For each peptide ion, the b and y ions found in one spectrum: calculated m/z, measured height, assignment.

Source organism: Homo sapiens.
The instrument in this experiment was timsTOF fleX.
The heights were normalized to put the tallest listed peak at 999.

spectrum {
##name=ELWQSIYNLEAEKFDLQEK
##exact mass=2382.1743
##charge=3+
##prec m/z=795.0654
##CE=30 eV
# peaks
243.134 ... 532 b2
429.213 ... 703 b3
517.298 ... 861 y4
518.769 ... 434 y8^2+
557.272 ... 329 b4
618.809 ... 342 y10^2+
632.325 ... 131 y5
644.304 ... 355 b5
675.351 ... 526 y11^2+
732.372 ... 736 y12^2+
757.388 ... 289 b6
779.393 ... 506 y6
813.904 ... 999 y13^2+
870.446 ... 473 y14^2+
876.436 ... 177 b14^2+
913.962 ... 855 y15^2+
977.991 ... 914 y16^2+
1034.494 ... 138 b8
1071.031 ... 855 y17^2+
1127.573 ... 348 y18^2+
1236.611 ... 322 y10
}

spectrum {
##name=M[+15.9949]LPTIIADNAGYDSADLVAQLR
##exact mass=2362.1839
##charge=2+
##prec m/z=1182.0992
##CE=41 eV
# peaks
459.227 ... 637 b4
487.299 ... 622 y4
572.311 ... 811 b5
586.367 ... 594 y5
685.395 ... 622 b6
699.451 ... 999 y6
756.432 ... 622 b7
871.459 ... 739 b8
885.515 ... 898 y8
972.547 ... 941 y9
985.502 ... 507 b9
1056.539 ... 594 b10
1087.574 ... 376 y10
1307.659 ... 796 y12
1378.696 ... 622 y13
1664.747 ... 130 b16
}

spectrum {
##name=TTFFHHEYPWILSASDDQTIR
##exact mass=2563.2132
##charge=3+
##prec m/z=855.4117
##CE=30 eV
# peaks
517.309 ... 212 y4
553.278 ... 308 y10^2+
580.762 ... 408 b9^2+
632.336 ... 186 y5
634.298 ... 125 b5
673.801 ... 999 b10^2+
730.343 ... 893 b11^2+
747.363 ... 260 y6
751.386 ... 250 y13^2+
786.885 ... 523 b12^2+
830.401 ... 241 b13^2+
832.918 ... 299 y14^2+
834.395 ... 572 y7
865.920 ... 280 b14^2+
900.400 ... 151 b7
905.432 ... 254 y8
909.436 ... 225 b15^2+
966.949 ... 116 b16^2+
992.464 ... 447 y9
1063.463 ... 125 b8
1088.492 ... 260 b18^2+
1105.548 ... 29 y10
1218.632 ... 141 y11
1346.595 ... 109 b10
1404.712 ... 100 y12
1459.679 ... 32 b11
}